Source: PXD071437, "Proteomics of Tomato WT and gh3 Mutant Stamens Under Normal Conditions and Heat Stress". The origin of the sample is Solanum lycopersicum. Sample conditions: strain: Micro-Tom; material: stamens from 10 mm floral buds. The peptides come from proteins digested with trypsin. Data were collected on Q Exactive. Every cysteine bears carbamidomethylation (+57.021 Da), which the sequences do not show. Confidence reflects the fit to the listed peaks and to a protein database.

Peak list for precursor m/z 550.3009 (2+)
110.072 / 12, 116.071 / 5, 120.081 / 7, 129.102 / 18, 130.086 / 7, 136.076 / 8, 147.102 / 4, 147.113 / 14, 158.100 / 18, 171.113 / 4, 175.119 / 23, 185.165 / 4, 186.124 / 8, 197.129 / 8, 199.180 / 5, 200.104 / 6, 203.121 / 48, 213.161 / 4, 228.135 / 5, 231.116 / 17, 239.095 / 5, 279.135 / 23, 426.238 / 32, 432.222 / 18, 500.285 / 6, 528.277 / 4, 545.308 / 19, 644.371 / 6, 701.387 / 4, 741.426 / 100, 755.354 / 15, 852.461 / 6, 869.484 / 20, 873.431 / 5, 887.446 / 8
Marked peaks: 741.426 (y6+), 203.121 (a2+), 426.238 (y7-H2O++), 175.119 (y1+), 869.484 (y7+), 545.308 (y4+), 432.222 (y3+), 231.116 (b2+), 197.129 (int PV), 644.371 (y5+), 852.461 (y7-NH3+), 228.135 (int VQ), 185.165 (int VI-CO), 528.277 (y4-NH3+), 213.161 (int VI)
Best candidate: MVQPVIQER
Confidence: almost certain, 99%
PTMs: none | Molecular formula: C47H82N14O14S | Explained intensity: 63% | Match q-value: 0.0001 | Measured neutral mass: 1098.587 Da | Residues whose order the peaks leave open: M1-V2, Q7-E8